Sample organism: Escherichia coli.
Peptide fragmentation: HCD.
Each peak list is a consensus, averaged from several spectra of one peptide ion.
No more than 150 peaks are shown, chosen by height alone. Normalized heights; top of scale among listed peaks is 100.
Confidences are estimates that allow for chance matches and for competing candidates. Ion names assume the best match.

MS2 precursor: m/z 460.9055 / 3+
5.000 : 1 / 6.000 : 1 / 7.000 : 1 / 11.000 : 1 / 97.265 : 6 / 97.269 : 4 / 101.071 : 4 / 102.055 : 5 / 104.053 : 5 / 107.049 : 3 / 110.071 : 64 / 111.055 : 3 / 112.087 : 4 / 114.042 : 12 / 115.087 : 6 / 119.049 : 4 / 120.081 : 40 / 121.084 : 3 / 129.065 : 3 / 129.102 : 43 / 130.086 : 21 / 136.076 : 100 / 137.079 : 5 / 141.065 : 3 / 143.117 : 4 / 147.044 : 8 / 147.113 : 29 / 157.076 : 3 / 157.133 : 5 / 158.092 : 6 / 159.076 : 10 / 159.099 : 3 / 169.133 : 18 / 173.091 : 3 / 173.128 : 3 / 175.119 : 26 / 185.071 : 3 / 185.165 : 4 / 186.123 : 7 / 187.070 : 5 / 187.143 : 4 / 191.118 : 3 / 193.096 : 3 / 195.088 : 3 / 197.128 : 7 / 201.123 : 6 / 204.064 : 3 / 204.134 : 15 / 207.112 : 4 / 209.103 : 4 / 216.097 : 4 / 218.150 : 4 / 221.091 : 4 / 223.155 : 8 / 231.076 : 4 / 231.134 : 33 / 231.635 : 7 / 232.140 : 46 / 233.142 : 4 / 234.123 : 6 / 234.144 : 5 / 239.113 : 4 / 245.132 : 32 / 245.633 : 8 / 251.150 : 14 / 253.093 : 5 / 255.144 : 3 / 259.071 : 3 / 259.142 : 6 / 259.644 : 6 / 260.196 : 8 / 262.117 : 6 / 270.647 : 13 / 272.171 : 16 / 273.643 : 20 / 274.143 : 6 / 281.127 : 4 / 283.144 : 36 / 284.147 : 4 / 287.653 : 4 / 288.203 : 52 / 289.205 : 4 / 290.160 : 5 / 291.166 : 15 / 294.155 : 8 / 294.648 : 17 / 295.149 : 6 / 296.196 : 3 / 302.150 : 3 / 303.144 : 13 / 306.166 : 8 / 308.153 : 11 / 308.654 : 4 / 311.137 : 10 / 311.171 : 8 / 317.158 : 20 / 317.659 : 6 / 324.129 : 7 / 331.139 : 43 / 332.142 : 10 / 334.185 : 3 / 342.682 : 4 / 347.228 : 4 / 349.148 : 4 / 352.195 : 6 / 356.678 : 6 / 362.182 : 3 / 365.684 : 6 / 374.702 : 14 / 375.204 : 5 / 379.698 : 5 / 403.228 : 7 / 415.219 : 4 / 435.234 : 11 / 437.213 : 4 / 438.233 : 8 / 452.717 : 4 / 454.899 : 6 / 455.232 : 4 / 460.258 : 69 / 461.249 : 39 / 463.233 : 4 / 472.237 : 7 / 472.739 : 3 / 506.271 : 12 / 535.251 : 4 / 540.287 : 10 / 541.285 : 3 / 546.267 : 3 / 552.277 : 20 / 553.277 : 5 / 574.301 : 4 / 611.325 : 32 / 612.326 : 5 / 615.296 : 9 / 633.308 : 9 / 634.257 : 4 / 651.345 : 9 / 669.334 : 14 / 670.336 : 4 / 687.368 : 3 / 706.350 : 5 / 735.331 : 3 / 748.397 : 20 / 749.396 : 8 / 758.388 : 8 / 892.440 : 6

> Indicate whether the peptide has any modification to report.
Modifications to report: none.

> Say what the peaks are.
147.113  y1
204.134  y2
291.166  y3
438.233  y4
552.277  y5
651.345  y6
748.397  y7
374.702  y7 2+
251.150  b2
352.195  b3
245.132  b4 2+
273.643  b5 2+
633.308  b6
317.158  b6 2+
365.684  b7 2+
415.219  b8 2+
472.237  b9 2+
129.102  y1-H2O
130.086  y1-NH3
186.123  y2-H2O
535.251  y5-NH3
334.185  b3-H2O
615.296  b6-H2O
308.153  b6-H2O 2+
356.678  b7-H2O 2+
463.233  b9-H2O 2+
223.155  a2
454.899  precursor-H2O 3+
311.171  int PVN
331.139  int NFS-H2O
349.148  int NFS
110.071  Imm-H
120.081  Imm-F
121.084  Imm-F isotope
245.633  b4 2+ isotope
274.143  b5 2+ isotope
308.654  b6-H2O 2+ isotope
317.659  b6 2+ isotope
332.142  int NFS-H2O isotope
375.204  y7 2+ isotope
455.232  precursor-H2O 3+ isotope
472.739  b9 2+ isotope
553.277  y5 isotope
749.396  y7 isotope

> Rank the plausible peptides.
{"HLTHGSPVNFSGK": "99%"}